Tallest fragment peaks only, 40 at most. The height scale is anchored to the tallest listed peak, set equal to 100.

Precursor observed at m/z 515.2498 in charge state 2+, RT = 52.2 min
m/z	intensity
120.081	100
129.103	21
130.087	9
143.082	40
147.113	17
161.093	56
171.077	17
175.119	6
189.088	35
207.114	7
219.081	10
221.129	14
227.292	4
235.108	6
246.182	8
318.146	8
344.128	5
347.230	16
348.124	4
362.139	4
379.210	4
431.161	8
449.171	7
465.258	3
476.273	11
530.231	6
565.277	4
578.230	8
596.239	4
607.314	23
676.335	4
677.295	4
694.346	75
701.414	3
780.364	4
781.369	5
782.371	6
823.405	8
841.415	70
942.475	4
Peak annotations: {"y1+": 147.113, "y2+": 246.182, "y3+": 347.230, "y4+": 476.273, "y5+": 607.314, "y6+": 694.346, "y7+": 841.415, "b2+": 189.088, "y1-H2O+": 129.103, "y1-NH3+": 130.087, "y6-H2O+": 676.335, "y7-H2O+": 823.405, "b2-H2O+": 171.077, "b3-H2O+": 318.146, "a2+": 161.093, "internal-FS-CO": 207.114, "internal-SM": 219.081, "internal-FS": 235.108, "internal-MET-H2O": 344.128, "internal-SME": 348.124, "internal-MET": 362.139, "internal-SMET": 449.171, "imm(F)": 120.081}
Best match: STFSMETVK
Confidence: 99%
PTMs: none | Formula: C44H72N10O16S | Mass error: +0.2 ppm | Explained intensity: 80% | Cleavages seen: 7 of 8 | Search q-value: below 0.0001 | Protein match: AT4g30010/F6G3_40 (At4g30010, Q9SZV4) | Protein positions: 24-32 | Protein's organism: Arabidopsis thaliana | Neutral mass: 1028.485 Da | Order not fixed by the main ion series: S1-T2

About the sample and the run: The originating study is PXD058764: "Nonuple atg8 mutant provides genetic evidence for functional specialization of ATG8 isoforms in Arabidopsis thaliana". Sample species: Arabidopsis thaliana. Recorded for this sample: strain: Col-0; material: seedlings, 7-day-old; extract: streptavidin pull-down of biotinylated proteins, on-bead trypsin digest. Digest: trypsin. Instrument used: Orbitrap Exploris 480. Fragmentation used: HCD.